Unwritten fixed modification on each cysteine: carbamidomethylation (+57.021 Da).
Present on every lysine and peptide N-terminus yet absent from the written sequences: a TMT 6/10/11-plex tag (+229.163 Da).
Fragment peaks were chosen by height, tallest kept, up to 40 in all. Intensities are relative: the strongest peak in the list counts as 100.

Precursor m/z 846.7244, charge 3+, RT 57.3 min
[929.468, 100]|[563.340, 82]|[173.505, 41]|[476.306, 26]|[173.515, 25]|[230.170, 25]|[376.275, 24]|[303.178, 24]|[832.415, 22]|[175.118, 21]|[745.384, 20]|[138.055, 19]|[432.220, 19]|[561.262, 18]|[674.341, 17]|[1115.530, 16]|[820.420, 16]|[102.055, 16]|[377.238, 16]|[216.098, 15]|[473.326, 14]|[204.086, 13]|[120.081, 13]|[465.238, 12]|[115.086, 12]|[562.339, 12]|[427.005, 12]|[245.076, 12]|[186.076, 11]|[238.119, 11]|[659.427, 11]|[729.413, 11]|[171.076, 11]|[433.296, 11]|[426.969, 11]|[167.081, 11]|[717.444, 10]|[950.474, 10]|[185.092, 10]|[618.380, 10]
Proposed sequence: FVSPCESGDNTGEPSALEEQR
Assignment confidence: 0.99
Mods: only the fixed ones
Formula: C102[13C]4H165N28[15N]O41S
Bond coverage: 13 of 20
From protein: TP53-binding protein 1 (TP53BP1, Q12888)
Location: 1699-1719
Stretches of unproven order: P4-C5, E6-T11, G12-E13
Marked peaks:
mz,ion
102.055,immonium E
120.081,immonium F
167.081,int SP-H2O
175.118,y1
185.092,int SP
216.098,int NT
230.170,intact tag
303.178,y2
377.238,b1
432.220,y3
465.238,y8++
476.306,b2
561.262,y4
563.340,b3
674.341,y5
745.384,y6
820.420,b5
832.415,y7
929.468,y8
1115.530,y10

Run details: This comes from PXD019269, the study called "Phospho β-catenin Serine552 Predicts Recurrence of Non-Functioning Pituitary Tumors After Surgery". Sample organism: Homo sapiens. Conditions of this sample: material: pituitary tumour tissue; clinical group: non-functioning pituitary tumour; extract: TiO2 phosphopeptide enrichment; tmt channels: non-invasive/non-recurrent (126), invasive (127, 129), recurrent (130); fraction: bRPLC fraction 2. Proteins were cut into peptides with trypsin. The mass spectrometer used was LTQ Orbitrap, with HCD as the fragmentation method.